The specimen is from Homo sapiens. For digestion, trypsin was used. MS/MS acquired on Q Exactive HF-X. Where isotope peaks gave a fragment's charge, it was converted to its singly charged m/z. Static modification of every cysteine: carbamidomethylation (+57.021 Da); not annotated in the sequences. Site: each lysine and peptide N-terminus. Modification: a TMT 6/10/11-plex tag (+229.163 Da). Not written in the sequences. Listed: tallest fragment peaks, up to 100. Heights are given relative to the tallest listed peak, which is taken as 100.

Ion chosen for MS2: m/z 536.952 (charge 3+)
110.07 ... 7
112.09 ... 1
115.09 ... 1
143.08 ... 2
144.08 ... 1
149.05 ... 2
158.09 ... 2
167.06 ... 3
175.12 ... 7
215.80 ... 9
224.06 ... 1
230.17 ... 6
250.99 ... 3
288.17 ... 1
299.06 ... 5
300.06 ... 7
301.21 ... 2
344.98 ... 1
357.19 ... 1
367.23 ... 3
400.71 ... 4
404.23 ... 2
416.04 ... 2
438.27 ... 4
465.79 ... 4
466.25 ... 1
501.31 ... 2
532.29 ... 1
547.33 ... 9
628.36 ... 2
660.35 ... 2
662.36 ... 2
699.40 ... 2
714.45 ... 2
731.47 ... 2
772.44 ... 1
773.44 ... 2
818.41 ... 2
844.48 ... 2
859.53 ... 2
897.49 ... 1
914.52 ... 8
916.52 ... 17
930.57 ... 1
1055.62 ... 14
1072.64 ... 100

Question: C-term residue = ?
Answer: Arginine, written R.

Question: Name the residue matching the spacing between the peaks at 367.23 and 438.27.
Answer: The gap comes to 71.04. The residue that fits is alanine (A), residue mass 71.04.

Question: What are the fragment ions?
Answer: a3 at 547.33; H immonium at 110.07; y1 at 175.12; whole tag at 230.17; b2 at 438.27; b1 at 367.23; b6-H2O at 818.41; b4 at 662.36; y6 at 660.35; y1-NH3 at 158.09; y4 at 404.23; b3^2 at 288.17; R-NH3 immonium at 112.09; y5 at 532.29; b7-H2O^2 at 466.25

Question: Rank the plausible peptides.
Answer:
1. HAHSSSLQQAASR (0.99)